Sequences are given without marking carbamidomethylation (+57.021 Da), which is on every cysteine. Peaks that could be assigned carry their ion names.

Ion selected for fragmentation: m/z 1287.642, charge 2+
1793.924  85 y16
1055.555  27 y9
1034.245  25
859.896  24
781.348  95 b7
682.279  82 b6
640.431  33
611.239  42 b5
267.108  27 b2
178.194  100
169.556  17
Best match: (fo)-THTQDAVPLTLGQEFSGYVQQVK
How sure: very weak
Close rivals: T(fo)HTQDAVPLTLGQEFSGYVQQVK (very weak)
Too few site-determining ions to place the modification firmly.

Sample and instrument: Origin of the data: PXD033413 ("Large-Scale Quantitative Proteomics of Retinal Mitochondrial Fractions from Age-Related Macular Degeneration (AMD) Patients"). The sample is from Homo sapiens. Protease: trypsin. The peptides were measured on Orbitrap Fusion Lumos.